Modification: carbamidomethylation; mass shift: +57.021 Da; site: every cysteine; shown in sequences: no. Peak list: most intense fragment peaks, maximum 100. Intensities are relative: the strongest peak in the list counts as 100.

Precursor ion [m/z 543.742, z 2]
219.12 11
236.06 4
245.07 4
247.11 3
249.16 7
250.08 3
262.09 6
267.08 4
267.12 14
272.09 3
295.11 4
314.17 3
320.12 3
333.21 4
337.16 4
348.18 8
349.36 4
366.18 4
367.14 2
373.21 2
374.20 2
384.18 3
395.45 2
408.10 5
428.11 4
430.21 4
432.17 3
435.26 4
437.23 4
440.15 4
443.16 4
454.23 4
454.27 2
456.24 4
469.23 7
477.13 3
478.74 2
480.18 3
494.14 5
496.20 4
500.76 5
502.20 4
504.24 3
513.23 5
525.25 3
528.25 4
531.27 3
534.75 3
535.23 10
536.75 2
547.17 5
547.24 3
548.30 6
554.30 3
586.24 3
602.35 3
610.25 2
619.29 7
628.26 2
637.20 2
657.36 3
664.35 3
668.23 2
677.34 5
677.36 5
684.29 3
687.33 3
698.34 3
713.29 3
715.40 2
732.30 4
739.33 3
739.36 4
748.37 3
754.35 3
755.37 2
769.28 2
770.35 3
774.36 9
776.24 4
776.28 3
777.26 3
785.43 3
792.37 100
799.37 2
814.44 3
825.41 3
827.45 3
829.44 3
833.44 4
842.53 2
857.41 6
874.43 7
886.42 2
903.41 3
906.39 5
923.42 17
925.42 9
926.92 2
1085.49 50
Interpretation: YMDENTSVK
Conf.: 99%
Lower-ranked matches: none in contention
PTMs: none
Chemical formula: C45H71N11O18S
Backbone bonds with an ion: 5 of 8
Order not shown by the fragments: N5-T6, S7-K9
What each peak is:
- y3, 333.21
- y5, 548.30
- y6, 677.34
- y7, 792.37
- y8, 923.42
- b2, 295.11
- y5-NH3, 531.27
- y7-H2O, 774.36
- y8-NH3, 906.39
- a2, 267.12
- precursor-NH3(2+), 535.23

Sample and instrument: This sample is of Saccharomyces cerevisiae origin. Sample conditions: strain: BY4741; material: isolated vacuoles; genotype: wild type; time: stationary phase. The digestion used trypsin.